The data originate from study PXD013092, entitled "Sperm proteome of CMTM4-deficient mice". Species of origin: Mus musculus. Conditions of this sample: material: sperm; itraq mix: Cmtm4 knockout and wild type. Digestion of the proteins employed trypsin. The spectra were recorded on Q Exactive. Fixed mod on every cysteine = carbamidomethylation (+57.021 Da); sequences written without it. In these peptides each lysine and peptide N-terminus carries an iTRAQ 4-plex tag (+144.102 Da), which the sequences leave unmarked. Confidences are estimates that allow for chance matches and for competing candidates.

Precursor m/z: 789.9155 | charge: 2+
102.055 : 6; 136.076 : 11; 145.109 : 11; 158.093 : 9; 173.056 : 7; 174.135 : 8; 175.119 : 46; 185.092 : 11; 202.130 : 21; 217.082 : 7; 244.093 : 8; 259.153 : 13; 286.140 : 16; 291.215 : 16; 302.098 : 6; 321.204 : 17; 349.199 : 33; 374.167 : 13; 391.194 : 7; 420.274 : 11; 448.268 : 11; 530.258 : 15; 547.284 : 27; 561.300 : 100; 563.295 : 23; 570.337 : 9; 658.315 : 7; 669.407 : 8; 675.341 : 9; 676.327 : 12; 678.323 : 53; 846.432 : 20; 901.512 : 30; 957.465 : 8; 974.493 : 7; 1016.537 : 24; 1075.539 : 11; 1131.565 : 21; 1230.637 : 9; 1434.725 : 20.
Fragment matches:
175.12 y1 +R
547.28 y5
675.34 y6 +Q
901.51 y8 +II
1016.54 y9 +D
1131.57 y10 +D
1230.64 y11 +V
202.13 b1 +G
349.20 b2 +F
448.27 b3 +V
563.30 b4 +D
678.32 b5 +D
158.09 y1-NH3
530.26 y5-NH3
658.32 y6-NH3
174.14 a1
321.20 a2
420.27 a3
185.09 int(PS)
145.11 cleaved tag
Best match: GFVDDIIQPSSTR
Reliability: 0.99
Modifications: only the fixed ones | Monoisotopic mass: 1577.8171 Da | Precursor mass error: -0.4 ppm | Intensity explained: 56% | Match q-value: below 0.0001 | From protein: Propionyl-CoA carboxylase beta chain, mitochondrial (Pccb, Q99MN9) | Position in protein: 502-514 | Measured neutral mass: 1577.816 Da | Residues whose order the peaks leave open: P9-T12